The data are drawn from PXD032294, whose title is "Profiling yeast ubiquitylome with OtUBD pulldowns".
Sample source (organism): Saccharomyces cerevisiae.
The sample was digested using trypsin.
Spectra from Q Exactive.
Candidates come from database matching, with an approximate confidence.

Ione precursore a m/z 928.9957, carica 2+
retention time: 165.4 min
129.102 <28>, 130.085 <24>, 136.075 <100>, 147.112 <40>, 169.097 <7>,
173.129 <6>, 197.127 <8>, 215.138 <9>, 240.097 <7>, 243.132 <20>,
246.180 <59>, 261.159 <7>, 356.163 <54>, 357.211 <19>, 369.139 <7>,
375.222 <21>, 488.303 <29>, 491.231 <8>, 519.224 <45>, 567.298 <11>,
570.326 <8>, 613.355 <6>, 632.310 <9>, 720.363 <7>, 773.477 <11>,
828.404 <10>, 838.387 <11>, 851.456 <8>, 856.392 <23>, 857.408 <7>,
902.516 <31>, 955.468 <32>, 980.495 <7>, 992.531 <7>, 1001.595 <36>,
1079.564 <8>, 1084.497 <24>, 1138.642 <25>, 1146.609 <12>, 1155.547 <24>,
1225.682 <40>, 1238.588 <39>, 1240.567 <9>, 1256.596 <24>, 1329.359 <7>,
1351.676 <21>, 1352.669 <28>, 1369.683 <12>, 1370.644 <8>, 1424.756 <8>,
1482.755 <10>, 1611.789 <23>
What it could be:
1) (pyro)-QLMYLSHVEATILEVK [99%]
Calculated monoisotopic mass: 1855.9754 Da
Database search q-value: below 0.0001
Organism: Saccharomyces cerevisiae
Precursor neutral mass: 1855.977 Da
Fragment assignments: {"136.075": "immonium Y", "246.180": "y2", "356.163": "b3", "519.224": "b4", "1225.682": "y11", "147.112": "y1", "1238.588": "b11-H2O", "1001.595": "y9", "955.468": "b8", "902.516": "y8", "488.303": "y4", "1352.669": "b12-NH3", "129.102": "y1-H2O", "1138.642": "y10", "1084.497": "b9", "1256.596": "b11", "1155.547": "b10", "130.085": "y1-NH3", "1611.789": "b14", "856.392": "b7", "1351.676": "b12-H2O", "375.222": "y3", "243.132": "int LE", "357.211": "y3-H2O", "1369.683": "b12", "838.387": "b7-H2O", "773.477": "y7", "1482.755": "b13", "828.404": "a7", "215.138": "int TI", "632.310": "b5", "491.231": "a4", "197.127": "a2"}